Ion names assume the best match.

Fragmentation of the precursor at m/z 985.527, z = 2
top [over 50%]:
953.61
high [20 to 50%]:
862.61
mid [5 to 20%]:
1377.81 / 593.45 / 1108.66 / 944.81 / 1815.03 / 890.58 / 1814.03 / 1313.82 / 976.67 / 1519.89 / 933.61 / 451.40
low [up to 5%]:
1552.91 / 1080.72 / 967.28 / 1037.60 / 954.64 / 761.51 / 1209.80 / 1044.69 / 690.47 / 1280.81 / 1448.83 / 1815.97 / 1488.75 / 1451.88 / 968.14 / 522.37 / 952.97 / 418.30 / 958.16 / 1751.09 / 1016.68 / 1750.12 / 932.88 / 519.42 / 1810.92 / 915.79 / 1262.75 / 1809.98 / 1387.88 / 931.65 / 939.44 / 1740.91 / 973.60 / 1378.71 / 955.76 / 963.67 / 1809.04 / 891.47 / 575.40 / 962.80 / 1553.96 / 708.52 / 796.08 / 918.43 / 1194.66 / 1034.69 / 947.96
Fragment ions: y1 (451.40), y2 (522.37), y3 (593.45), y4 (708.52), y6 (862.61), y7 (933.61), y9 (1209.80), y10 (1280.81), y12 (1451.88), y13 (1552.91), b1 (418.30), b2 (519.42), b5 (761.51), b6 (890.58), b7 (1037.60), b8 (1108.66), b11 (1377.81), b12 (1448.83), b13 (1519.89), parent-H2O 2+ (976.67), b6 13C (891.47), b11 13C (1378.71), y13 13C (1553.96)
First choice: [TMTpro]-LTGNAEM[Oxidation]APGDAAK[TMTpro] [99%]
Modifications: a TMTpro tag on the N-terminus, oxidation on M7 and a TMTpro tag on K14
Calculated monoisotopic mass: 1969.0436 Da
From protein: Large ribosomal subunit protein bL35 (rpmI, A0A5P2DFH6)
Location: 44-57

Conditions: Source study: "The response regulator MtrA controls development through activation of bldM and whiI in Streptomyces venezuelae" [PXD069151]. The sample derives from Streptomyces venezuelae. The study asks how the response regulator MtrA controls development in Streptomyces venezuelae, whose deletion mutant is bald on R2YE but sporulates on MYM agar. Wild-type and mtrA deletion strains were grown on MYM or R2YE (without glucose) agar and compared by TMT-multiplexed proteomics. Recorded for this sample: strain: NRRL B-65442; material: mycelium from agar colonies; time: 5 days; mixed channels: wild type and mtrA deletion, each on MYM agar and R2YE agar; genome: NZ_CP018074.1. The digesting enzyme was trypsin. How were the spectra acquired? On Orbitrap Eclipse, using CID. Fragment masses are of low resolution, good to about 0.5 m/z.